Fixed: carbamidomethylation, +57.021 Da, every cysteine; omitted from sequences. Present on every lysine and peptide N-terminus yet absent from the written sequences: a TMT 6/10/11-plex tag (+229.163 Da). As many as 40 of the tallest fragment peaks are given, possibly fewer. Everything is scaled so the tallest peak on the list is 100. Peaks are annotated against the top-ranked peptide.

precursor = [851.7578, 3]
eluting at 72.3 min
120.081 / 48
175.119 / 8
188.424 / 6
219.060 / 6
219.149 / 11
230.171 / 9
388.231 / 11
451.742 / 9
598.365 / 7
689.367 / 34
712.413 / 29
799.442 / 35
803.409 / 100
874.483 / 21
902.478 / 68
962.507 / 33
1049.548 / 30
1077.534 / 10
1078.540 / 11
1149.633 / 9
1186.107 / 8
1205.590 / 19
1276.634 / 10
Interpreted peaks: 120.081 [immonium F] | 175.119 [y1] | 230.171 [tag ion] | 388.231 [y3] | 598.365 [y5] | 689.367 [b5] | 712.413 [y7] | 799.442 [y8] | 803.409 [b6] | 874.483 [a7] | 902.478 [b7] | 962.507 [y9] | 1049.548 [b8] | 1077.534 [y10] | 1078.540 [y10 13C] | 1205.590 [y11] | 1276.634 [y12]
Proposed peptides:
1. VGSSENVFVEAQDYSGGPLNVR, 0.99
Mods: only the fixed ones
Chemical formula: C108[13C]4H174N29[15N]O38
Precursor mass error: -7.6 ppm
Explained intensity: 91%
Cleavages seen: 13 of 21
Protein: Complement C3a, tandem duplicate 3 (c3a.3, F1QX13)
Stretches of unproven order: V1-E5, V9-E10, P18-L19, N20-V21

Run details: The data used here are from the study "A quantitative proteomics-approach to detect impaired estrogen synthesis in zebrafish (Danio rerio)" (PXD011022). Source species: Danio rerio. Sample conditions: material: liver; time: 21 days exposure. Proteins were proteolysed with trypsin. Instrument = Q Exactive.